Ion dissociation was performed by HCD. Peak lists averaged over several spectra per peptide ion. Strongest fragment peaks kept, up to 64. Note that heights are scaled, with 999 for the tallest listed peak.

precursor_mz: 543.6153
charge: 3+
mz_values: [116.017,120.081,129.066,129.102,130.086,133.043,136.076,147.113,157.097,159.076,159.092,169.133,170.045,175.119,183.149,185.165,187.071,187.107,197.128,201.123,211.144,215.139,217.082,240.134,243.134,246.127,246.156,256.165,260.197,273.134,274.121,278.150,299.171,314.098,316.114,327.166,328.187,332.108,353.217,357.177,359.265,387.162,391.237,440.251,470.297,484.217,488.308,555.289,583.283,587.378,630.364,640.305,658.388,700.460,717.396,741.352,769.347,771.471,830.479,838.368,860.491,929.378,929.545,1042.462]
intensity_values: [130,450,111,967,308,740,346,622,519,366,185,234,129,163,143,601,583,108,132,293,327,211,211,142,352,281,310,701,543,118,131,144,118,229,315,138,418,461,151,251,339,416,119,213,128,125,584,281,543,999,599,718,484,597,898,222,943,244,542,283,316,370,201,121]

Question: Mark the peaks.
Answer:
147.113: y1
260.197: y2
359.265: y3
488.308: y4
587.378: y5
700.460: y6
860.491: y7
387.162: b3
484.217: b4
583.283: b5
640.305: b6
769.347: b7
929.378: b8
1042.462: b9
129.102: y1-H2O
130.086: y1-NH3
470.297: y4-H2O
555.289: a5
741.352: a7
328.187: internal VEV
133.043: imm(C(cam))

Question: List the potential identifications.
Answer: DDRPVGEC[Carbamidomethyl]LVEVLK, almost certain, 99%

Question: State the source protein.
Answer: HTH-type transcriptional repressor BdcR (bdcR, P39334), residues 85 to 98.